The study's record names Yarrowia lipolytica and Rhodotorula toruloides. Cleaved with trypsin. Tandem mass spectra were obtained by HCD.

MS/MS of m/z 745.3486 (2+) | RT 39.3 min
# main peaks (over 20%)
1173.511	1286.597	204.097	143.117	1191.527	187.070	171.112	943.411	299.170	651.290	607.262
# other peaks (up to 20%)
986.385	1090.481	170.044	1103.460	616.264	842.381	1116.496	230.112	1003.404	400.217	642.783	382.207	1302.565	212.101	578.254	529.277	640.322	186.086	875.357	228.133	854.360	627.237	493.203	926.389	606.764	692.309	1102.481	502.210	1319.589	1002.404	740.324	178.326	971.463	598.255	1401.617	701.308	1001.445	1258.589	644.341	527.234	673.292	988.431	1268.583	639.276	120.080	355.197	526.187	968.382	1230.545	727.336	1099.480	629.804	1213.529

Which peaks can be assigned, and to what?
204.10	y2
943.41	y9
1090.48	y10
1191.53	y11
1319.59	y12
171.11	b2
299.17	b3
400.22	b4
971.46	b9
1173.51	b11
1286.60	b12
186.09	y2-H2O
187.07	y2-NH3
502.21	y5-NH3
926.39	y9-NH3
1302.57	y12-NH3
651.29	y12-H2O(2+)
1401.62	y13-NH3
701.31	y13-NH3(2+)
382.21	b4-H2O
529.28	b5-H2O
578.25	b11-H2O(2+)
1268.58	b12-H2O
692.31	b13-NH3(2+)
143.12	a2
212.10	int QT-H2O
228.13	int VQ
230.11	int QT
120.08	Imm-F

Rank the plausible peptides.
#1 AVQTFTGHESDINA, probability 99%

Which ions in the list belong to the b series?
b2, b3, b4, b9, b11 and b12.

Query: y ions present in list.
y2, y9, y10, y11 and y12.